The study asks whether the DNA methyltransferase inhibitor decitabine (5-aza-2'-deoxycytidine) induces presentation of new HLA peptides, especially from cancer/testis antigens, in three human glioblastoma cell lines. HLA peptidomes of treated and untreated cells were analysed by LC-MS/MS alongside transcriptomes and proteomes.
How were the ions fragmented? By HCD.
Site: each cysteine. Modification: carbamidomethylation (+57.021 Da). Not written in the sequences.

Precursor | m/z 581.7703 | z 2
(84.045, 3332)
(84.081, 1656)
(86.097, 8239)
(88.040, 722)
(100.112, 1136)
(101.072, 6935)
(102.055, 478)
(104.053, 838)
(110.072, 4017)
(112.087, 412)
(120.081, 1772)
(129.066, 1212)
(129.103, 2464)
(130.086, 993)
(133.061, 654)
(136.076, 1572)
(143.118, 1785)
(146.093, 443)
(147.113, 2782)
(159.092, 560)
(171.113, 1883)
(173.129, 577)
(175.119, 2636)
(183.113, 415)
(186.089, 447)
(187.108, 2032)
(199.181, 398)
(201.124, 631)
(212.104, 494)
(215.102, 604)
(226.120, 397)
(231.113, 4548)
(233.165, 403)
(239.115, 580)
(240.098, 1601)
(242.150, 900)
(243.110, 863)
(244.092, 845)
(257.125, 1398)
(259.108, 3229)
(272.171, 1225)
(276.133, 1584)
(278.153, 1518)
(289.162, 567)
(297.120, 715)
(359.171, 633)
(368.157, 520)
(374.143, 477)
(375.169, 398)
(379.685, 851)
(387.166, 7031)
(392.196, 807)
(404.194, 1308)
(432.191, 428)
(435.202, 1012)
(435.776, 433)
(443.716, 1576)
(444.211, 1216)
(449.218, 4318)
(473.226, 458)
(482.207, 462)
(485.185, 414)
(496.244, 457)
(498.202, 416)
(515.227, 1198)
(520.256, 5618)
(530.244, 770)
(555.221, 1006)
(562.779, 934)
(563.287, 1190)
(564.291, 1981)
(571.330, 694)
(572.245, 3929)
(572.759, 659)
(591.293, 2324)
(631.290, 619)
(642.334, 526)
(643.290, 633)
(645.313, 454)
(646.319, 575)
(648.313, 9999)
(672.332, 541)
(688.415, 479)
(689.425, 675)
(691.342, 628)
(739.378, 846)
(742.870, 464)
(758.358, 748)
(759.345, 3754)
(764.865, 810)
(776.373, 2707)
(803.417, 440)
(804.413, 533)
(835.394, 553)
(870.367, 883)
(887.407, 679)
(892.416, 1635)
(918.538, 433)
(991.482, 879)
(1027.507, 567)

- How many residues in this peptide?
  Its length is 11 residues.

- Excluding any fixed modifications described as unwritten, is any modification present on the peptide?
  Yes, it bears cyclisation to pyroglutamate on the N-terminus.

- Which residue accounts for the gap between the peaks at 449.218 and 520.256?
  Taking the difference yields 71.038, in agreement with alanine (A), residue mass 71.037.

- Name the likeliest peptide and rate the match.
  (pyro)-QFQQGAAGNMK [99%]

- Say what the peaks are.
  - 84.045: a(1)
- 84.081: imm(K-NH3)
- 101.072: imm(Q)
- 104.053: imm(M)
- 120.081: imm(F)
- 129.066: GA internal
- 129.103: y(1)-H2O
- 130.086: y(1)-NH3
- 147.113: y(1)
- 186.089: QG internal
- 231.113: a(2)
- 243.110: AGN internal
- 257.125: QQ internal
- 259.108: b(2)
- 276.133: FQ internal
- 278.153: y(2)
- 359.171: a(3)
- 375.169: y(3)-NH3
- 387.166: b(3)
- 392.196: y(3)
- 404.194: FQQ internal
- 432.191: y(4)-NH3
- 444.211: y(9)-NH3^2
- 449.218: y(4)
- 498.202: b(4)-NH3
- 515.227: b(4)
- 520.256: y(5)
- 555.221: b(5)-NH3
- 572.245: b(5)
- 572.759: precursor-H2O^2
- 591.293: y(6)
- 631.290: y(7)-NH3
- 643.290: b(6)
- 648.313: y(7)
- 759.345: y(8)-NH3
- 776.373: y(8)
- 887.407: y(9)-NH3

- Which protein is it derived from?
  Signal recognition particle subunit SRP54 (SRP54, P61011), residues 486 to 496.

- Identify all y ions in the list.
  y1, y2, y3, y4, y5, y6, y7 and y8.

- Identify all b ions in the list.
  b2, b3, b4, b5 and b6.